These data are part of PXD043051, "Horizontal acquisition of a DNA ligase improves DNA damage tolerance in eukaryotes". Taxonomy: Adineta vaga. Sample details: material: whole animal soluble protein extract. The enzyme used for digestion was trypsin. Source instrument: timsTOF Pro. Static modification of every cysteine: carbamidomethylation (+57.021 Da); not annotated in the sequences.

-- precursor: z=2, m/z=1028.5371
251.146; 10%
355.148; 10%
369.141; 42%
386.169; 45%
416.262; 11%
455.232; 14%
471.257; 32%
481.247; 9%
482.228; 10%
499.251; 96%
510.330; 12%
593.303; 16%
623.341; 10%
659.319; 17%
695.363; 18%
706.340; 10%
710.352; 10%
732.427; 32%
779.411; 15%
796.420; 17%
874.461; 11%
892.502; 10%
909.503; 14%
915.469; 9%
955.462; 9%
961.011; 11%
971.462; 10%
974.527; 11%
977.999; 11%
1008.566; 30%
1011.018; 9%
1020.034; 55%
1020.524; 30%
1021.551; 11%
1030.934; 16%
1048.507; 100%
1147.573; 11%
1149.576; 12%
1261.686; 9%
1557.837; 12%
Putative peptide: QEQIPVTLVPTFDGDQLR, high, 90%
Molecular formula: C91H146N24O30
Monoisotopic mass: 2055.0637 Da
Precursor mass error: -2.0 ppm
Matched intensity: 64%
Cleavages seen: 7 of 17
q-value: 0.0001
From protein: Microtubule-associated protein 1A/B/S-like MBL-like domain-containing protein (EDS130_LOCUS12497, A0A814D6L1)
Residues: 794-811
Order not fixed by the main ion series: Q1-Q3, P5-V6, P10-D15, Q16-R18
Assignments:
416.262	y3
1048.507	y9
1147.573	y10
1557.837	y14
779.411	y14++
386.169	b3
499.251	b4
695.363	b6
796.420	b7
909.503	b8
1008.566	b9
369.141	b3-NH3
481.247	b4-H2O
482.228	b4-NH3
471.257	a4
1020.034	p-NH3++
510.330	int(PVTLV)